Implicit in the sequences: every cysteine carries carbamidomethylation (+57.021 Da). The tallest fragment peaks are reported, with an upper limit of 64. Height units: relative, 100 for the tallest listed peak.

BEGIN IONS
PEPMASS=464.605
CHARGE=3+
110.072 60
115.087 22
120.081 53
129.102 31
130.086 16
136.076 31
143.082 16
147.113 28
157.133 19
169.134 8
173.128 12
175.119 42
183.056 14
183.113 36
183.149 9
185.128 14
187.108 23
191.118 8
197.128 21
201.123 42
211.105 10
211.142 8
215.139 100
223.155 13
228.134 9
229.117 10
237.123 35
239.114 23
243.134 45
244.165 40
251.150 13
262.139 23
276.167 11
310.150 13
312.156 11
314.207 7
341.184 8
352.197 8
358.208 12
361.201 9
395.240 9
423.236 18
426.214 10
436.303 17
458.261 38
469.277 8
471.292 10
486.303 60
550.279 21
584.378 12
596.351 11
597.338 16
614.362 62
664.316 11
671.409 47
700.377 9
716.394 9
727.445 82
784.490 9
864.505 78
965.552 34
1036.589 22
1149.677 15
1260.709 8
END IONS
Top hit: LELATHIQPITR (0.99)
Modifications: none; Bonds covered: 9 of 11; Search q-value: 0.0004; Neutral mass: 1390.793 Da
Annotated peaks: 175.12 -> y(1); 276.17 -> y(2); 486.30 -> y(4); 614.36 -> y(5); 727.45 -> y(6); 864.51 -> y(7); 965.55 -> y(8); 1036.59 -> y(9); 1149.68 -> y(10); 243.13 -> b(2); 469.28 -> y(4)-17; 596.35 -> y(5)-18; 597.34 -> y(5)-17; 1260.71 -> y(11)-18; 215.14 -> a(2); 157.13 -> int. LA-28; 183.15 -> int. PI-28; 185.13 -> int. LA; 211.14 -> int. PI; 223.16 -> int. HI-28; 239.11 -> int. TH; 251.15 -> int. HI; 310.15 -> int. ATH; 352.20 -> int. THI; 423.24 -> int. LATH; 110.07 -> imm. H

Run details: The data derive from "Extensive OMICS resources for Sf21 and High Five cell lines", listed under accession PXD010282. The study's record names Spodoptera frugiperda and Trichoplusia ni. Conditions of this sample: strain: Sf21; material: cells; extract: tryptic peptides, high pH reversed-phase prefractionated; method: MaxQuant Andromeda peak list, HCD FTMS. Proteins were proteolysed with trypsin. Fragment m/z values are singly charged equivalents where a charge could be assigned, and as recorded otherwise.